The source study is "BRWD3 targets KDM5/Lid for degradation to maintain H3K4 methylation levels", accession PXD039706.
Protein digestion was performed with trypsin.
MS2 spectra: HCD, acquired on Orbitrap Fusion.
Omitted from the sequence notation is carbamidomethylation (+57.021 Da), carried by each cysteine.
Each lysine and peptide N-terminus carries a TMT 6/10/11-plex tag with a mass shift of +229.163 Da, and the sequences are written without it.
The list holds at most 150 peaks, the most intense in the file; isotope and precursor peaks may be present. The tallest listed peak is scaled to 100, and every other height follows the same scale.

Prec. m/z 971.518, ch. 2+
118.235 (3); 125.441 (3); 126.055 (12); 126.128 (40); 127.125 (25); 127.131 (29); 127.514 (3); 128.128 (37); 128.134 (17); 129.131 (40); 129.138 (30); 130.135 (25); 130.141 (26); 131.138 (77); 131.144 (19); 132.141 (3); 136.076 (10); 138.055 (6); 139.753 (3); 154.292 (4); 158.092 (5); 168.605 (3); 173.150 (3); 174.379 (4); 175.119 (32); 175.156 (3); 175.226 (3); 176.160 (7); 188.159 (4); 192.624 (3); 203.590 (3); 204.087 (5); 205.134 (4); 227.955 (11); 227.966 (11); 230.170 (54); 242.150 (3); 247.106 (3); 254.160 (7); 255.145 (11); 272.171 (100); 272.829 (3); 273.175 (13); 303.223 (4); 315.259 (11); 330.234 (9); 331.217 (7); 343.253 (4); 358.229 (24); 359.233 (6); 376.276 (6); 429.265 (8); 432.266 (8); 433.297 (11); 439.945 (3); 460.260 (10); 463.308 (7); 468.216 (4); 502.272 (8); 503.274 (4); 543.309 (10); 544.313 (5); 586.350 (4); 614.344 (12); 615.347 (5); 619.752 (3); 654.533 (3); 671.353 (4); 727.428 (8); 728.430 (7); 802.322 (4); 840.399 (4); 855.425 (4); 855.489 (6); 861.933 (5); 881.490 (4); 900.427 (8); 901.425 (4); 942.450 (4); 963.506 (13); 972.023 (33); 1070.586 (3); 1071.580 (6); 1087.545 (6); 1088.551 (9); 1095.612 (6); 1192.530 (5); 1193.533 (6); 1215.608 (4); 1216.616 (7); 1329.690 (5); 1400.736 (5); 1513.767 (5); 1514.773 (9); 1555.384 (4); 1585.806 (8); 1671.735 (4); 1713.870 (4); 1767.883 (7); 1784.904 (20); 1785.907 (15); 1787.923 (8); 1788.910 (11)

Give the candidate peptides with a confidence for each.
QANALQSQLQEAQQR (prob. 99%)

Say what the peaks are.
- tag reporter, 126.128
- tag reporter, 127.125
- tag reporter, 127.131
- tag reporter, 128.128
- tag reporter, 128.134
- tag reporter, 129.131
- tag reporter, 129.138
- tag reporter, 130.135
- tag reporter, 130.141
- tag reporter, 131.138
- tag reporter, 131.144
- tag reporter iso1, 132.141
- y1-NH3, 158.092
- y1, 175.119
- whole tag, 230.170
- a1, 330.234
- b1, 358.229
- b1 iso1, 359.233
- b2, 429.265
- y4, 502.272
- y4 iso1, 503.274
- b3, 543.309
- b3 iso1, 544.313
- a4, 586.350
- b4, 614.344
- b4 iso1, 615.347
- b5, 727.428
- b5 iso1, 728.430
- y7-NH3, 855.425
- b6, 855.489
- b8, 1070.586
- y9, 1087.545
- y10, 1215.608
- y13, 1513.767
- y13 iso1, 1514.773

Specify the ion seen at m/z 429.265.
mz=429.265; ion=b2; description=the first 2 residues (QA), charge 1+

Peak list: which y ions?
y1, y4, y9, y10 and y13.

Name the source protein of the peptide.
Aluminum tubes, isoform G (alt, Q960Y8), residues 612 to 626.

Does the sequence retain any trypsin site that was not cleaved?
None present.